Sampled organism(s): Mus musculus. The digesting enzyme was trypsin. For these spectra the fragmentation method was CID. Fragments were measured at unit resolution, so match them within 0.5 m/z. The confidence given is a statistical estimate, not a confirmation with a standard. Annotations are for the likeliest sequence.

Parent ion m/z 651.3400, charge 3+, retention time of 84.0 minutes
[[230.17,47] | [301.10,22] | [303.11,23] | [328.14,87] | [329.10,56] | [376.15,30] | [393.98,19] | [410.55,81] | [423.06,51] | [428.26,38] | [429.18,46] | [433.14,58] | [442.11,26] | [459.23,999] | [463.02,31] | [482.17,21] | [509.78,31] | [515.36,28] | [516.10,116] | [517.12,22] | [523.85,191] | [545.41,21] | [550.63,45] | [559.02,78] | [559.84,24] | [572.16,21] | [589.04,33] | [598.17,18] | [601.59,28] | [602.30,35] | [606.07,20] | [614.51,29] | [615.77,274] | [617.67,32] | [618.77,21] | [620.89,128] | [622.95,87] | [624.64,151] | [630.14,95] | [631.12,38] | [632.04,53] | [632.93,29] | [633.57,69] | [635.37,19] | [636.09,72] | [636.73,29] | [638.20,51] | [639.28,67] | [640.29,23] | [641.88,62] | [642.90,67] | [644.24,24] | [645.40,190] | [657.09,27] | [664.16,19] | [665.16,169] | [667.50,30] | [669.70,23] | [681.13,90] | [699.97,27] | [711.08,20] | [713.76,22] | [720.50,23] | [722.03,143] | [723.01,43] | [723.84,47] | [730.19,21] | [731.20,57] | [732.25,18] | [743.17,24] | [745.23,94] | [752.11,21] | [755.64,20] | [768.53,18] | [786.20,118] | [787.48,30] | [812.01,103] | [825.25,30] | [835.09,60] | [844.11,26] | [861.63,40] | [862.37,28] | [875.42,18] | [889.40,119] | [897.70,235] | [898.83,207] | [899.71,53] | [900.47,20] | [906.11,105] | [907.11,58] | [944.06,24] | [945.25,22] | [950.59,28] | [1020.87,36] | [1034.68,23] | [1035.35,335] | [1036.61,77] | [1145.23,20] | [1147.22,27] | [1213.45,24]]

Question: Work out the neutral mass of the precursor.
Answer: 1950.998 Da; that is (m/z − 1.00728) times 3.

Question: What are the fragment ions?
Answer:
- y3 +C[Carbamidomethyl]QR, 463.02
- y4 +C[Carbamidomethyl], 622.95
- y5 +V, 722.03
- y6 +I, 835.09
- y7 +A, 906.11
- y8 +E, 1035.35
- y12++, 755.64
- y13++ +L, 812.01
- b2 +[TMT6plex]-VL, 442.11
- b4++ +GR, 328.14
- b6++ +FD, 459.23
- b7++ +E, 523.85
- b9++ +AI, 615.77
- b10++ +V, 665.16
- b11++ +C[Carbamidomethyl], 745.23
- b13++ +C[Carbamidomethyl]Q, 889.40
- a1, 301.10
- parent-H2O+++, 645.40
- y5 isotope, 723.01
- y7 isotope, 907.11

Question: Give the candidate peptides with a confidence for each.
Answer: [TMT6plex]-VLGRFDEAIVC[Carbamidomethyl]C[Carbamidomethyl]QR - very high, 99%